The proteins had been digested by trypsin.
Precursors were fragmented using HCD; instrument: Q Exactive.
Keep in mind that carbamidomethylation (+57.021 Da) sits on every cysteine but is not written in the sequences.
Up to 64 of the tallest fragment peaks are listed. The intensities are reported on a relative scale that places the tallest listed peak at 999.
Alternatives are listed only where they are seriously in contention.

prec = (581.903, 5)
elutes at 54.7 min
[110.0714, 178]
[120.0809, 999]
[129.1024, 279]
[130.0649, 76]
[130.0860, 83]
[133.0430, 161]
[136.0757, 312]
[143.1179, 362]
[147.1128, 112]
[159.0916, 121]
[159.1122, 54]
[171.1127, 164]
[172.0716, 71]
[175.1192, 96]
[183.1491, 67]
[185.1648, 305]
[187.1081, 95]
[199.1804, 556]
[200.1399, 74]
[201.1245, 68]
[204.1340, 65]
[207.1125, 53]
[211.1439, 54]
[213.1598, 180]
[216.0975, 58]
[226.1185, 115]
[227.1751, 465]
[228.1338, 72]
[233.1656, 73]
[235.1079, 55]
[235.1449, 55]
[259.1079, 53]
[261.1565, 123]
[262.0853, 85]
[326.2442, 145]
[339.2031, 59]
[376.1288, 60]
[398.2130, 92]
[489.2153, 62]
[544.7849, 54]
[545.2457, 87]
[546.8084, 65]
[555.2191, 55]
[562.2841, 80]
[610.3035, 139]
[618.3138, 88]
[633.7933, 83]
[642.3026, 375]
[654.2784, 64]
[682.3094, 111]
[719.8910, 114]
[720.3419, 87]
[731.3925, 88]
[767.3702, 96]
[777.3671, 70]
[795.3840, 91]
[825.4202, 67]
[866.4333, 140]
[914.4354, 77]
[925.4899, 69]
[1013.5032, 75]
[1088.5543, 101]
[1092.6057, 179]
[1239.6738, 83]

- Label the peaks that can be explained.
  y1 +K: 147.1128
y2 +N: 261.1565
y3 +H: 398.2130
y4 +M[Oxidation]: 545.2457
y5 +H: 682.3094
y6 +I: 795.3840
y9 2+ +TNI: 562.2841
y10 2+ +C: 642.3026
y12 2+ +GV: 720.3419
y13 2+ +N: 777.3671
b2 +IL: 227.1751
b3 +V: 326.2442
b10: 1092.6057
b10 2+: 546.8084
b11 +F: 1239.6738
y1-H2O: 129.1024
y1-NH3: 130.0860
y5-CH4SO: 618.3138
y6-CH4SO: 731.3925
y10-CH4SO 2+: 610.3035
y10-NH3 2+: 633.7933
a2: 199.1804
int VS-CO: 159.1122
int NG: 172.0716
int LV-CO: 185.1648
int VS: 187.1081
int LN-CO: 200.1399
int LV: 213.1598
int SQ: 216.0975
int LN: 228.1338
int CT: 262.0853
int CTN: 376.1288
int CTNI: 489.2153
imm H: 110.0714
imm F: 120.0809
imm C(cam): 133.0430

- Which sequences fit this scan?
    ILVLVSHSQDFLNGVCTNIIHM[Oxidation]HNK (confidence 99%)

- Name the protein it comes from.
  ATP-binding cassette sub-family F member 2 (ABCF2, Q9UG63), residues 277 to 301.

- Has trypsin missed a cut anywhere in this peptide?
  Missed sites: 0.

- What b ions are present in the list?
  b2, b3, b10 and b11.